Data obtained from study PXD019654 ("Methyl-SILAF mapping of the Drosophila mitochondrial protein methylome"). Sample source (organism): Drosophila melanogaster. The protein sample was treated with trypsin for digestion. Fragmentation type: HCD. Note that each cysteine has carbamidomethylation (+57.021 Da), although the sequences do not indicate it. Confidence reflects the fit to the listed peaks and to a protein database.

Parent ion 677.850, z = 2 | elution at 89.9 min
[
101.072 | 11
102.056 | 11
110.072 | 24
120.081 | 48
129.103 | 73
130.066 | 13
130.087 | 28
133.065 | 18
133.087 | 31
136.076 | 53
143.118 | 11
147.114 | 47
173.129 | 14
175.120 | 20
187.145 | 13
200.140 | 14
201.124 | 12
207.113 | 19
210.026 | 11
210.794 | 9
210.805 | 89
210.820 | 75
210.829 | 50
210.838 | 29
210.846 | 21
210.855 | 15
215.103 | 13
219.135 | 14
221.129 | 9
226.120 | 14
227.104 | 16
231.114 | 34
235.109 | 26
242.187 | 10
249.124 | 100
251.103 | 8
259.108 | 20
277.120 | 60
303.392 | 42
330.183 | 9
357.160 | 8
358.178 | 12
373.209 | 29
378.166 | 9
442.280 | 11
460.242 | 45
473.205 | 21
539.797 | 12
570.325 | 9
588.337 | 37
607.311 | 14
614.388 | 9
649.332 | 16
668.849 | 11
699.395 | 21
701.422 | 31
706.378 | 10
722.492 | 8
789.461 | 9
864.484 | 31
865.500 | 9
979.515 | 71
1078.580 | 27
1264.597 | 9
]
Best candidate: EFVDYLKSPEK
Conf.: almost certain
Theoretical neutral mass: 1353.6816 Da
Bonds covered: 8 of 10
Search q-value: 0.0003
Protein: EG:100G10.7 protein (Spg7, O76867)
Species: Drosophila melanogaster
Measured neutral mass: 1353.685 Da
Stretches of unproven order: E1-F2, P9-E10
Explained peaks: 102.056 is a1, 120.081 is imm F, 129.103 is y1-18, 130.087 is y1-17, 136.076 is imm Y, 147.114 is y1, 215.103 is internal VD, 227.104 is internal PE, 242.187 is internal LK, 249.124 is a2, 259.108 is b2-18, 277.120 is b2, 358.178 is b3-18, 373.209 is y3, 378.166 is internal VDY, 460.242 is y4, 473.205 is b4-18, 539.797 is y9^2+, 570.325 is y5-18, 588.337 is y5, 668.849 is precursor-18^2+, 701.422 is y6, 864.484 is y7, 979.515 is y8, 1078.580 is y9